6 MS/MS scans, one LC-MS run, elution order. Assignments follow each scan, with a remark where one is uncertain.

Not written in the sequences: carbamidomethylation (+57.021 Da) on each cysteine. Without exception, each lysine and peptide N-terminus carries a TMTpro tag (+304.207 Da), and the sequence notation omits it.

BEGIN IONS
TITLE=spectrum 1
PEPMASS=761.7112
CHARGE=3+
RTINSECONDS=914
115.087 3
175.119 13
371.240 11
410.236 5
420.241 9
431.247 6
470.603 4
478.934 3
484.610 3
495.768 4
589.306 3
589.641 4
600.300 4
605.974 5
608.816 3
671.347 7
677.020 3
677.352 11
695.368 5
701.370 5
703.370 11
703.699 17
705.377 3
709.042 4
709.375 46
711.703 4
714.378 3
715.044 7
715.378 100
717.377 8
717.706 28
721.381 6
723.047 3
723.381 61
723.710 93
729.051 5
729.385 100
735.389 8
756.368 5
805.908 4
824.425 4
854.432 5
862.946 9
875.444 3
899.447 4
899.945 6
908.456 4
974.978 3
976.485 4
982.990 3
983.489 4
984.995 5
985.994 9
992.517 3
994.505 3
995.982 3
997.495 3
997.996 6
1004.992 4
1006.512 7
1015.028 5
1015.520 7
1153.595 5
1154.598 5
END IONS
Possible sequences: not identified
Precursor neutral mass: 2282.112 Da

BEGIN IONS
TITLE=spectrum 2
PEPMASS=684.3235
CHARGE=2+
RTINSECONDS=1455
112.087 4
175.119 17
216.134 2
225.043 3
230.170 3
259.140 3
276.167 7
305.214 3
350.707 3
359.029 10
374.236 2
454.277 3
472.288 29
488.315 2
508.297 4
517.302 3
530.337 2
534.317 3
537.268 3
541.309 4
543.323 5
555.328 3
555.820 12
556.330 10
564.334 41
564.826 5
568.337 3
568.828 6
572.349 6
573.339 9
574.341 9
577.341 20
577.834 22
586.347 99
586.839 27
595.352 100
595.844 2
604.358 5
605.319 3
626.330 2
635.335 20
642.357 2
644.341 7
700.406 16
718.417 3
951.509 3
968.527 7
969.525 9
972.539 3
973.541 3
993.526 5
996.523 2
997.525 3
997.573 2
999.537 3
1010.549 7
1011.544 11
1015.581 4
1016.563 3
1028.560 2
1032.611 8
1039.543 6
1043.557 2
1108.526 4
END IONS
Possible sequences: unassigned
Precursor neutral mass: 1366.632 Da

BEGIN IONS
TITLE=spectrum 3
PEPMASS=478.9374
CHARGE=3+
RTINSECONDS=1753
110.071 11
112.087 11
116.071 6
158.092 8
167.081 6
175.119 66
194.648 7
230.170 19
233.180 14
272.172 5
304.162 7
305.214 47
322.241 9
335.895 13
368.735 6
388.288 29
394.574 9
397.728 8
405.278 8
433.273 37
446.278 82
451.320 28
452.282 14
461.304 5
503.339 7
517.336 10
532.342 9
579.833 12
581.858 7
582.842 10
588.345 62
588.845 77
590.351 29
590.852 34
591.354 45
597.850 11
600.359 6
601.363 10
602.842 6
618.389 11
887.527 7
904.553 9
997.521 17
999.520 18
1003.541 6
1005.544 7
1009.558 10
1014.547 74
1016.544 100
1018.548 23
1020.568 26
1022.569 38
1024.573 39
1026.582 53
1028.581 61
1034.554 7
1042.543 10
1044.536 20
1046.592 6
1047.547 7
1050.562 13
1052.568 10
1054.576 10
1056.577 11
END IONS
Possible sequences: no confident match
Precursor neutral mass: 1433.790 Da

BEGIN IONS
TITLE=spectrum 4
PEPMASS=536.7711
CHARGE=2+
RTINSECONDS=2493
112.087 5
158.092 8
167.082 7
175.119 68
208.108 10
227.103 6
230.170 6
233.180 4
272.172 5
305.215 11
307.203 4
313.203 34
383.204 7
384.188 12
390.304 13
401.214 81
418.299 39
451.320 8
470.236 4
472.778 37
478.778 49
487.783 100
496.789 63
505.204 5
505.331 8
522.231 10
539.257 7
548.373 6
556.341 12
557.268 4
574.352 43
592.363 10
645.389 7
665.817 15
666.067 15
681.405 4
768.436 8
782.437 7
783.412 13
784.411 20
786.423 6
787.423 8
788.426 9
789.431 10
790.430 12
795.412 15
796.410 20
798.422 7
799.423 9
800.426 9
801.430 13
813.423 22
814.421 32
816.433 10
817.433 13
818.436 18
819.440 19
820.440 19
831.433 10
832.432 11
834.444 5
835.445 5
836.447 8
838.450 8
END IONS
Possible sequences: unknown
Precursor neutral mass: 1071.528 Da

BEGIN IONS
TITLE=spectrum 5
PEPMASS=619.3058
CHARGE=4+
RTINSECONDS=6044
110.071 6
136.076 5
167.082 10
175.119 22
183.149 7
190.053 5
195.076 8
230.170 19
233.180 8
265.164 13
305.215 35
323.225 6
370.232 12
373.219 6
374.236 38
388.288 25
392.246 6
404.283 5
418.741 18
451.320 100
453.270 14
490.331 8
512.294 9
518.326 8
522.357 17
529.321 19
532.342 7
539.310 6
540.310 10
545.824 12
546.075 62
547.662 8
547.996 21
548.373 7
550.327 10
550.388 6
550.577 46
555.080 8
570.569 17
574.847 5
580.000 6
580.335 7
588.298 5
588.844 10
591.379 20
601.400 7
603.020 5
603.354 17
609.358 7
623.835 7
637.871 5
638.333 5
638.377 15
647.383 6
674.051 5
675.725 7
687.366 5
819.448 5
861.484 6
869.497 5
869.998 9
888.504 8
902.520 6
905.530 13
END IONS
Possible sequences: unassigned
Precursor neutral mass: 2473.194 Da

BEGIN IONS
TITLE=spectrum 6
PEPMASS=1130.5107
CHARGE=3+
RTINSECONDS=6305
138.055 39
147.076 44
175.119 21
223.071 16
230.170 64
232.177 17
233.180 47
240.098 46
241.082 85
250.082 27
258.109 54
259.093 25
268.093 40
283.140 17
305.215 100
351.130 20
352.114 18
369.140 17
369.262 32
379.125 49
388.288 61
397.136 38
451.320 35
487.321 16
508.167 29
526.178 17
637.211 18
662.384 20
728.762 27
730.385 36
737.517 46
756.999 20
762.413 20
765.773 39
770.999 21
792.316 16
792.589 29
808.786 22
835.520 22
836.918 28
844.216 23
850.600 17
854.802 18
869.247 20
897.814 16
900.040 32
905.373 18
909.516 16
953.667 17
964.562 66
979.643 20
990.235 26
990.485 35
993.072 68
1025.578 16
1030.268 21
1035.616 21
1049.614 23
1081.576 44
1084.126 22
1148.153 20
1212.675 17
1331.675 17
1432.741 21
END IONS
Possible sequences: unknown
Precursor neutral mass: 3388.510 Da

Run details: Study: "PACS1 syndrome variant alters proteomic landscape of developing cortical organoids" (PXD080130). Sample organism: Homo sapiens. Organoids were sonicated and digested with trypsin on S-Traps, then labelled in five TMTpro 16-plexes with a pooled reference channel. Peptides were split for high-pH reverse-phase fractionation (8 fractions) and Fe-NTA phosphopeptide enrichment (5 fractions), then analysed on an Orbitrap Fusion Lumos. Sample conditions: material: cortical organoids. The protease here was trypsin. Data were collected with HCD fragmentation on Orbitrap Fusion Lumos.